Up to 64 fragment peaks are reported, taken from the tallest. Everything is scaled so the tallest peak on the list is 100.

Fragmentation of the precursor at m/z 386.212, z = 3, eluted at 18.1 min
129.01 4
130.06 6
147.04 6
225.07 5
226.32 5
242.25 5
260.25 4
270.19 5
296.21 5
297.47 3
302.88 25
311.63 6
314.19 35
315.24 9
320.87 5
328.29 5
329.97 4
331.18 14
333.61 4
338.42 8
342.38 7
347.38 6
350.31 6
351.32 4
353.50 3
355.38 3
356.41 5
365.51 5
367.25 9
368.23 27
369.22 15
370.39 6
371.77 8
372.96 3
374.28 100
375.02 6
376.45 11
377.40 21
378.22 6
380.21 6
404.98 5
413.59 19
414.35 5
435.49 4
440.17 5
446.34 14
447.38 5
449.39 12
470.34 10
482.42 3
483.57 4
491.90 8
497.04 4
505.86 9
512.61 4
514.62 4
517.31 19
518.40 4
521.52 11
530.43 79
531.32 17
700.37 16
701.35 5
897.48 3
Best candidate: PPKESTADAIK, probability 99%
Modified residues: none | Chemical formula: C50H85N13O18 | Calculated monoisotopic mass: 1155.6136 Da | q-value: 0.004 | Measured neutral mass: 1155.614 Da | Termini: one end was not made by the enzyme | Residues the ladder does not order: P2-S5
Marked peaks: 530.43 -> y10²⁺, 314.19 -> y3-NH3, 517.31 -> y5, 413.59 -> b8²⁺, 446.34 -> y4, 331.18 -> y3, 449.39 -> b9²⁺, 505.86 -> b10²⁺, 147.04 -> y1, 447.38 -> y4 iso1, 356.41 -> b7²⁺, 270.19 -> b5²⁺, 260.25 -> y2, 518.40 -> y5 iso1, 897.48 -> b9

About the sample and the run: In terms of species, the sample is from Clostridioides difficile 050-P50-2011. Cells lysed by sonication in urea/thiourea/CHAPS buffer, acetone precipitation, SDS-PAGE with lanes cut into 10 slices, in-gel trypsin digestion; nanoLC (self-packed C18, 80 min acetic acid/acetonitrile gradient) on an Orbitrap Elite. Sample details: material: cells (cytoplasmic proteome); genotype: wild type; treatment: high iron; dose: 15 µM iron; time: exponential growth phase; medium: Clostridium difficile minimal medium (CDMM). enzyme=trypsin. Tandem mass spectra were obtained on LTQ Orbitrap Elite by means of CID fragmentation. Fragment tolerance: 0.5 m/z.